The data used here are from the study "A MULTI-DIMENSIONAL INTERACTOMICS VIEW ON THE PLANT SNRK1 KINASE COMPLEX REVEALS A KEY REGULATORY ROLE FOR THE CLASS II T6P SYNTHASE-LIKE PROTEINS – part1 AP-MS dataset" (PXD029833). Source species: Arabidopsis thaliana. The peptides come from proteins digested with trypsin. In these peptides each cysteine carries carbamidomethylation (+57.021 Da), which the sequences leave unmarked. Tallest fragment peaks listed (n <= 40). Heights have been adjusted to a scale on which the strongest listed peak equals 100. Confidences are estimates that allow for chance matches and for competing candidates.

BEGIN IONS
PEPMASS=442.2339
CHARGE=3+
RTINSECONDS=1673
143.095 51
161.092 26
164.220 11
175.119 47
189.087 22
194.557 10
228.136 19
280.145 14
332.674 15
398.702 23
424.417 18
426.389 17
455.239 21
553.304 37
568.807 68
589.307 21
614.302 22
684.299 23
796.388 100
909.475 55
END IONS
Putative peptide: STGGILDQSYKR
Confidence: probable, 90%
PTMs: none
Mass error: +1.2 ppm
Explained intensity: 70%
Bond coverage: 5 of 11
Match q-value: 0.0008
Neutral mass: 1323.680 Da
Stretches of unproven order: S1-T2, G3-I5, D7-Q8, S9-K11
Interpreted peaks: 175.12: y(1) +R, 553.30: y(4) +SYK, 796.39: y(6) +DQ, 398.70: y(6)^2+, 909.48: y(7) +L, 455.24: y(7)^2+, 568.81: y(10)^2+ +GGI, 189.09: b(2) +ST, 332.67: y(5)-17^2+, 161.09: a(2), 228.14: internal GGI